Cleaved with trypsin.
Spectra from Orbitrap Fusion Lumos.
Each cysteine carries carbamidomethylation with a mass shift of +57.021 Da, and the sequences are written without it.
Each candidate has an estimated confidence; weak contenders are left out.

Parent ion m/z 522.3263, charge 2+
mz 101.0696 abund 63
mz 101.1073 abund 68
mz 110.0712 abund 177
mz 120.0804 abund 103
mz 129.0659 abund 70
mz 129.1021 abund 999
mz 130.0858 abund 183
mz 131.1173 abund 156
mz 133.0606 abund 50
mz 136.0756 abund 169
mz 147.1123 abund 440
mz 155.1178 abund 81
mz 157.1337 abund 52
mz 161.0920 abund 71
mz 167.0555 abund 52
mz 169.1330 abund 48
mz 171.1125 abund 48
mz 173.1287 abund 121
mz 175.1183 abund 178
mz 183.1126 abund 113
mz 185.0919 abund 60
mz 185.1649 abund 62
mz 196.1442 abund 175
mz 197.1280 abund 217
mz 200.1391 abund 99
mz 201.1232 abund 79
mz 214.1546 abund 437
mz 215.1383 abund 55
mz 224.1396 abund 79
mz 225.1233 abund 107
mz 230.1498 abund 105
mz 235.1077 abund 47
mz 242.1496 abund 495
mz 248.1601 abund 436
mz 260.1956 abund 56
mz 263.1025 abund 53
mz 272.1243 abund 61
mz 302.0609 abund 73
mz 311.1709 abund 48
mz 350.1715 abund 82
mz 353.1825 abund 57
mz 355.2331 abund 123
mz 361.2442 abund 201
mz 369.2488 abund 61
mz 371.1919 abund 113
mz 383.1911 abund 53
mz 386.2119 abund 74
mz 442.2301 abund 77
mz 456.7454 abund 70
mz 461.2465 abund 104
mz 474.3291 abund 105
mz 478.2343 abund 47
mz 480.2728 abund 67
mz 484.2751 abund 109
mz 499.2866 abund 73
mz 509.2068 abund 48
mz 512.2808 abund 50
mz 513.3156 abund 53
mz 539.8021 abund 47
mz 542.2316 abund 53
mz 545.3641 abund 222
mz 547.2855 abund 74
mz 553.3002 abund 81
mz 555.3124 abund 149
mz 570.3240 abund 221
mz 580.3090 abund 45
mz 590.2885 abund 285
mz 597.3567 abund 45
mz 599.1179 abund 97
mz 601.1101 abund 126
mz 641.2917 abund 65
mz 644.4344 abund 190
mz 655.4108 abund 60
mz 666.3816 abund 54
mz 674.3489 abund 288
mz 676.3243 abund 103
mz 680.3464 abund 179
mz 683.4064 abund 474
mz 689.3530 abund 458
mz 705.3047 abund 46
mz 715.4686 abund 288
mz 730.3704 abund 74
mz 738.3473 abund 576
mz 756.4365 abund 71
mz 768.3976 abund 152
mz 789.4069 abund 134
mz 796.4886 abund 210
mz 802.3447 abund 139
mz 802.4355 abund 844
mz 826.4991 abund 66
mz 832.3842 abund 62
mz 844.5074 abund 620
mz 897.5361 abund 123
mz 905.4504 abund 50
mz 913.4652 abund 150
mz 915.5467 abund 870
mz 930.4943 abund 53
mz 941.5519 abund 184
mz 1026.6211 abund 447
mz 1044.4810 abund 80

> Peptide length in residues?
10 residues in total.

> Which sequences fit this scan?
KAEAVALLTK 0.99

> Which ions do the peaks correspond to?
129.10 y1-H2O | 915.55 y9 | 844.51 y8 | 242.15 internal-AVA | 683.41 b7 | 147.11 y1 | 248.16 y2 | 715.47 y7 | 545.36 y5 | 570.32 b6 | 796.49 b8 | 361.24 y3 | 644.43 y6 | 130.09 y1-NH3 | 897.54 b9 | 355.23 internal-AVAL | 371.19 internal-AEAV | 183.11 b2-NH3 | 474.33 y4 | 230.15 y2-H2O | 200.14 b2 | 553.30 b6-NH3 | 499.29 b5 | 101.11 a1 | 826.50 y8-H2O | 272.12 internal-AEA | 655.41 a7 | 666.38 b7-NH3 | 383.19 b4-NH3 | 513.32 prec-H2O^2+ | 311.17 b3-H2O
Likely co-fragmented peptide: AAILESEGVR/2 at m/z 522.79, with 175.12 y1 | 369.25 b4 | 547.29 y5 | 676.32 y6 | 789.41 y7